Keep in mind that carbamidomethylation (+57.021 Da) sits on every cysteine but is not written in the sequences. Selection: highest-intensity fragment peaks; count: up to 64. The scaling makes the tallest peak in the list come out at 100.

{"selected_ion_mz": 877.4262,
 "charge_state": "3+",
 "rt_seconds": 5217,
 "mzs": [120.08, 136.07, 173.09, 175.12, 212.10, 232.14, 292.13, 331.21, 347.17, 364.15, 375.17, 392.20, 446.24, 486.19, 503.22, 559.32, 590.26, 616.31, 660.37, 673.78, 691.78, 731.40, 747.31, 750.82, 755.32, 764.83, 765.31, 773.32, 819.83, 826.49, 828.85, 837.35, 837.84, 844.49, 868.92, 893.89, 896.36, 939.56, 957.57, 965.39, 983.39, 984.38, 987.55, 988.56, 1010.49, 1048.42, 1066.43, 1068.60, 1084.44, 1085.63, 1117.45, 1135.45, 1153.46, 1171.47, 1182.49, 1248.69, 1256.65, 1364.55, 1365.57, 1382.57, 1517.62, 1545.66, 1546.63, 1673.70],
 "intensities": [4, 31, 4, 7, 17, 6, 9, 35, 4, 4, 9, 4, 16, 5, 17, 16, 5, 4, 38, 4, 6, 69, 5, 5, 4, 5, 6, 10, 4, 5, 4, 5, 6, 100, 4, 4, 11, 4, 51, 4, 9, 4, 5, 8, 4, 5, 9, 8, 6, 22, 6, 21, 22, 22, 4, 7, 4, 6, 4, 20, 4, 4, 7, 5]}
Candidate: EAYYTHMSTSPNYQILATLDVGR
P(correct): 99%
Mods: none | Molecular formula: C116H176N30O38S | Intensity explained: 82% | Taxon: Toxoplasma gondii
Assigned peaks: y1 = 175.12 | y2 = 232.14 | y3 = 331.21 | y4 = 446.24 | y5 = 559.32 | y6 = 660.37 | y7 = 731.40 | y8 = 844.49 | y9 = 957.57 | y10 = 1085.63 | y11 = 1248.69 | b3 = 364.15 | b6 = 765.31 | b7 = 896.36 | b8 = 983.39 | b9 = 1084.44 | b10 = 1171.47 | b12 = 1382.57 | b12(2+) = 691.78 | b13(2+) = 773.32 | b14 = 1673.70 | b14(2+) = 837.35 | b15(2+) = 893.89 | y8-H2O = 826.49 | y9-H2O = 939.56 | y10-NH3 = 1068.60 | b6-H2O = 747.31 | b8-H2O = 965.39 | b9-H2O = 1066.43 | b10-H2O = 1153.46 | b12-H2O = 1364.55 | a2 = 173.09 | int(PN) = 212.10 | int(YQ) = 292.13 | int(PNY) = 375.17 | int(PNYQ) = 503.22 | int(PNYQI) = 616.31 | immonium Y = 136.07

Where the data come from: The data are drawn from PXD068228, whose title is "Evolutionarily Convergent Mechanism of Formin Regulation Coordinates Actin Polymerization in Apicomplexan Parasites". Sample source (organism): Toxoplasma gondii ME49. Conditions of this sample: strain: ME49; extract: in-gel tryptic digest. The protease used was trypsin. MS instrument: Orbitrap Eclipse.